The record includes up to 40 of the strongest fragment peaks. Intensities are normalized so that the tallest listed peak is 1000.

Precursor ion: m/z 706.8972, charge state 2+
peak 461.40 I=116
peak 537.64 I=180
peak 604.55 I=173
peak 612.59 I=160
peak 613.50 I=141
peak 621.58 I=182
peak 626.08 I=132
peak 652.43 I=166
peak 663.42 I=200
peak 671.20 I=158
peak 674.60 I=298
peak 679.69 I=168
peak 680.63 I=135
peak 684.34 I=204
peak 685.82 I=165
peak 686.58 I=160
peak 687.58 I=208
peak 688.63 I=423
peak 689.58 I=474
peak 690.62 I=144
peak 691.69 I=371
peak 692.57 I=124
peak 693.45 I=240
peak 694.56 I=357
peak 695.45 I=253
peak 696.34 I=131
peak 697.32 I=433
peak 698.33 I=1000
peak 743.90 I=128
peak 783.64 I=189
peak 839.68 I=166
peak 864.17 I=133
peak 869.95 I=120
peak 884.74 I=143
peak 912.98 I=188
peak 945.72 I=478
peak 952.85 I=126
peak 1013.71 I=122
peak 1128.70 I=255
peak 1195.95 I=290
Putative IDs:
1. AREQVAALIGADAK, 0.90
Chemical formula: C60H105N19O20
Error: +1.1 ppm
Backbone bonds with an ion: 4 of 13
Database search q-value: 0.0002
Precursor neutral mass: 1411.780 Da
Peak identities:
ion	m/z
y5	461.40
y7	687.58
b8	839.68
b9	952.85
b12	1195.95
precursor-H2O++	698.33

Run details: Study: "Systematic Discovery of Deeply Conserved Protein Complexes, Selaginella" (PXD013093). Source species: Selaginella moellendorffii. Sample details: run type: fraction series; material: green tissue; extract: native protein extract, size exclusion chromatography; fraction: SEC fraction 20. Digestion enzyme: trypsin. Acquired on Orbitrap Fusion Lumos. Fragment masses are of low resolution, good to about 0.5 m/z.